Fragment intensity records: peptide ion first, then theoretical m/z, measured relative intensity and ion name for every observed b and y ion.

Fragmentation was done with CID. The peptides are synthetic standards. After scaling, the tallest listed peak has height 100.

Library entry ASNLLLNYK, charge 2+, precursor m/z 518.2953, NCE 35
m/z 147.1128, h 1, id y(1)
m/z 159.0764, h 3, id b(2)
m/z 273.1194, h 13, id b(3)
m/z 310.1761, h 14, id y(2)
m/z 386.2034, h 44, id b(4)
m/z 424.2191, h 54, id y(3)
m/z 439.2607, h 19, id y(7)++
m/z 499.2875, h 48, id b(5)
m/z 537.3031, h 89, id y(4)
m/z 612.3715, h 29, id b(6)
m/z 650.3872, h 100, id y(5)
m/z 726.4145, h 6, id b(7)
m/z 763.4713, h 22, id y(6)
m/z 877.5142, h 27, id y(7)
m/z 889.4778, h 4, id b(8)
m/z 964.5462, h 1, id y(8)

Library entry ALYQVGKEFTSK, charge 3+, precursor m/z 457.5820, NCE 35
m/z 147.1128, h 1, id y(1)
m/z 168.0999, h 1, id y(3)++
m/z 185.1284, h 20, id b(2)
m/z 234.1448, h 1, id y(2)
m/z 241.6341, h 1, id y(4)++
m/z 306.1554, h 1, id y(5)++
m/z 335.1925, h 2, id y(3)
m/z 348.1918, h 1, id b(3)
m/z 370.2029, h 1, id y(6)++
m/z 380.7213, h 1, id b(7)++
m/z 398.7136, h 4, id y(7)++
m/z 445.2425, h 2, id b(8)++
m/z 448.2478, h 4, id y(8)++
m/z 476.2504, h 1, id b(4)
m/z 482.2609, h 2, id y(4)
m/z 512.2771, h 8, id y(9)++
m/z 518.7767, h 1, id b(9)++
m/z 569.3006, h 1, id b(10)++
m/z 575.3188, h 1, id b(5)
m/z 593.8088, h 100, id y(10)++
m/z 611.3035, h 3, id y(5)
m/z 632.3402, h 1, id b(6)
m/z 650.3508, h 14, id y(11)++
m/z 739.3985, h 1, id y(6)
m/z 760.4352, h 1, id b(7)
m/z 796.4199, h 1, id y(7)
m/z 889.4778, h 1, id b(8)
m/z 895.4883, h 1, id y(8)
m/z 1036.5463, h 1, id b(9)

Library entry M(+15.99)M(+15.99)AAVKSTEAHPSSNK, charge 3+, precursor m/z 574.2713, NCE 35
m/z 218.1135, h 1, id y(4)++
m/z 261.1557, h 1, id y(2)
m/z 266.6399, h 1, id y(5)++
m/z 295.0781, h 9, id b(2)
m/z 335.1694, h 8, id y(6)++
m/z 348.1878, h 3, id y(3)
m/z 366.1152, h 4, id b(3)
m/z 370.6879, h 18, id y(7)++
m/z 426.7013, h 1, id b(8)++
m/z 435.2092, h 2, id y(8)++
m/z 435.2198, h 2, id y(4)
m/z 437.1523, h 6, id b(4)
m/z 485.7331, h 4, id y(9)++
m/z 491.2226, h 4, id b(9)++
m/z 526.7412, h 8, id b(10)++
m/z 529.2491, h 22, id y(10)++
m/z 532.2725, h 100, id y(5)
m/z 536.2207, h 10, id b(5)
m/z 593.2966, h 14, id y(11)++
m/z 595.2706, h 22, id b(11)++
m/z 642.8307, h 9, id y(12)++
m/z 643.7970, h 4, id b(12)++
m/z 664.3157, h 3, id b(6)
m/z 669.3315, h 11, id y(6)
m/z 678.3493, h 28, id y(13)++
m/z 687.3130, h 5, id b(13)++
m/z 713.8679, h 56, id y(14)++
m/z 730.8290, h 2, id b(14)++
m/z 740.3686, h 11, id y(7)
m/z 751.3477, h 3, id b(7)
m/z 787.8505, h 23, id b(15)++
m/z 852.3954, h 1, id b(8)
m/z 869.4112, h 2, id y(8)
m/z 970.4589, h 1, id y(9)
m/z 981.4380, h 8, id b(9)
m/z 1052.4751, h 6, id b(10)
m/z 1057.4908, h 2, id y(10)
m/z 1185.5858, h 1, id y(11)
m/z 1189.5341, h 2, id b(11)

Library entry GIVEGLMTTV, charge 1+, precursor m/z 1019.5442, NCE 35
m/z 320.1816, h 1, id y(3)
m/z 399.2238, h 2, id b(4)
m/z 451.2221, h 1, id y(4)
m/z 456.2453, h 2, id b(5)
m/z 564.3062, h 1, id y(5)
m/z 569.3293, h 20, id b(6)
m/z 621.3276, h 9, id y(6)
m/z 700.3698, h 58, id b(7)
m/z 750.3702, h 14, id y(7)
m/z 801.4175, h 83, id b(8)
m/z 849.4387, h 11, id y(8)
m/z 902.4652, h 100, id b(9)
m/z 962.5227, h 1, id y(9)

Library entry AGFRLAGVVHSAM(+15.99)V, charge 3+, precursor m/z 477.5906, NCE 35
m/z 265.1216, h 1, id y(2)
m/z 273.1634, h 1, id b(5)++
m/z 276.1343, h 1, id b(3)
m/z 280.6285, h 1, id y(5)++
m/z 308.6819, h 1, id b(6)++
m/z 330.1627, h 1, id y(6)++
m/z 336.1588, h 1, id y(3)
m/z 337.1927, h 1, id b(7)++
m/z 379.6969, h 1, id y(7)++
m/z 386.7269, h 2, id b(8)++
m/z 408.2076, h 1, id y(8)++
m/z 423.1908, h 1, id y(4)
m/z 432.2354, h 1, id b(4)
m/z 436.2610, h 1, id b(9)++
m/z 500.2682, h 1, id y(10)++
m/z 504.7905, h 1, id b(10)++
m/z 545.3195, h 1, id b(5)
m/z 548.3065, h 1, id b(11)++
m/z 560.2497, h 1, id y(5)
m/z 578.3188, h 1, id y(11)++
m/z 583.8251, h 8, id b(12)++
m/z 616.3566, h 1, id b(6)
m/z 651.8530, h 2, id y(12)++
m/z 657.3428, h 100, id b(13)++
m/z 659.3181, h 4, id y(6)
m/z 673.3780, h 1, id b(7)
m/z 680.3637, h 1, id y(13)++
m/z 758.3865, h 1, id y(7)
m/z 772.4464, h 1, id b(8)
m/z 815.4080, h 1, id y(8)
m/z 871.5148, h 1, id b(9)
m/z 886.4451, h 1, id y(9)
m/z 1008.5737, h 1, id b(10)

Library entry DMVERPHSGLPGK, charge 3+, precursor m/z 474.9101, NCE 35
m/z 147.1128, h 1, id y(1)
m/z 204.1343, h 1, id y(2)
m/z 236.1499, h 1, id y(5)++
m/z 247.0747, h 15, id b(2)
m/z 279.6659, h 1, id y(6)++
m/z 301.1870, h 9, id y(3)
m/z 316.1471, h 1, id b(5)++
m/z 346.1431, h 4, id b(3)
m/z 364.6734, h 1, id b(6)++
m/z 396.7218, h 2, id y(8)++
m/z 414.2711, h 2, id y(4)
m/z 433.2029, h 6, id b(7)++
m/z 471.2926, h 1, id y(5)
m/z 539.2936, h 42, id y(10)++
m/z 558.3246, h 7, id y(6)
m/z 561.7717, h 8, id b(10)++
m/z 588.8278, h 100, id y(11)++
m/z 610.2980, h 2, id b(11)++
m/z 631.2868, h 2, id b(5)
m/z 638.8088, h 13, id b(12)++
m/z 654.3481, h 3, id y(12)++
m/z 695.3835, h 1, id y(7)
m/z 728.3396, h 1, id b(6)
m/z 792.4363, h 2, id y(8)
m/z 865.3985, h 1, id b(7)
m/z 948.5374, h 1, id y(9)
m/z 952.4305, h 1, id b(8)
m/z 1122.5360, h 1, id b(10)

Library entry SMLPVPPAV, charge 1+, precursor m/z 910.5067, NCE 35
m/z 286.1761, h 3, id y(3)
m/z 332.1638, h 1, id b(3)
m/z 383.2289, h 100, id y(4)
m/z 429.2166, h 1, id b(4)
m/z 482.2973, h 1, id y(5)
m/z 528.2850, h 4, id b(5)
m/z 579.3501, h 36, id y(6)
m/z 625.3378, h 3, id b(6)
m/z 692.4341, h 13, id y(7)
m/z 722.3906, h 1, id b(7)
m/z 793.4277, h 21, id b(8)
m/z 823.4746, h 1, id y(8)

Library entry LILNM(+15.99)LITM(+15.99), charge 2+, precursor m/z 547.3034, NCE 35
m/z 166.0532, h 17, id y(1)
m/z 227.1754, h 7, id b(2)
m/z 267.1009, h 90, id y(2)
m/z 340.2595, h 8, id b(3)
m/z 380.1850, h 20, id y(3)
m/z 454.3024, h 5, id b(4)
m/z 493.2690, h 20, id y(4)
m/z 601.3378, h 17, id b(5)
m/z 640.3044, h 5, id y(5)
m/z 714.4219, h 20, id b(6)
m/z 754.3474, h 14, id y(6)
m/z 827.5059, h 100, id b(7)
m/z 867.4315, h 6, id y(7)
m/z 928.5536, h 30, id b(8)
m/z 980.5155, h 1, id y(8)